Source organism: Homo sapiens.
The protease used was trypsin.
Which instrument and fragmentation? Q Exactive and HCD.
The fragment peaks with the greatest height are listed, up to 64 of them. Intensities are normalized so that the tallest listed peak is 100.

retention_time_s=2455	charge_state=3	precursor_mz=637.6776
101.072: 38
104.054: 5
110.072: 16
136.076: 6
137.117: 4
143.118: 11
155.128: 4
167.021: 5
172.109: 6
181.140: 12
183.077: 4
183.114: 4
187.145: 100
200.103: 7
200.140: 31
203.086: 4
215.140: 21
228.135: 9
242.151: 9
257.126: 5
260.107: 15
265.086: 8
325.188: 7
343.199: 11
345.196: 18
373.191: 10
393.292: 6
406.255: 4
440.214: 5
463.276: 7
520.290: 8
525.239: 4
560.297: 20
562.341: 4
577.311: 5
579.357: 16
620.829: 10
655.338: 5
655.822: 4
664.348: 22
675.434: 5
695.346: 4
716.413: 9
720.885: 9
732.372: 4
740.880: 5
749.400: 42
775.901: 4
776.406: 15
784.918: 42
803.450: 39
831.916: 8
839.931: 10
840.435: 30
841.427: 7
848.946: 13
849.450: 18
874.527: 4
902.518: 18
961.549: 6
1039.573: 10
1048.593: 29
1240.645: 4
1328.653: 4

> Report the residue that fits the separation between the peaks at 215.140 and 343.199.
The separation is 128.059, consistent with glutamine (Q) at residue mass 128.059.

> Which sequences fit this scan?
TLQAGLSSNHVSHGEVLR(+6.02)
Confidence: 99%

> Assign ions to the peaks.
101.07 -> imm(Q), 110.07 -> imm(H), 172.11 -> QA-CO internal, 181.14 -> y1, 187.15 -> a2, 200.10 -> QA internal, 215.14 -> b2, 242.15 -> LQ internal, 257.13 -> QAG internal, 325.19 -> b3-H2O, 343.20 -> b3, 393.29 -> y3, 520.29 -> y9 2+, 577.31 -> y10 2+, 579.36 -> y5, 620.83 -> y11 2+, 655.34 -> y12-H2O 2+, 664.35 -> y12 2+, 695.35 -> b14 2+, 716.41 -> y6, 720.89 -> y13 2+, 740.88 -> y14-NH3 2+, 749.40 -> y14 2+, 775.90 -> y15-H2O 2+, 776.41 -> y15-NH3 2+, 784.92 -> y15 2+, 803.45 -> y7, 839.93 -> y16-H2O 2+, 840.44 -> y16-NH3 2+, 848.95 -> y16 2+, 849.45 -> y16 2+ isotope, 902.52 -> y8, 1039.57 -> y9, 1240.65 -> y11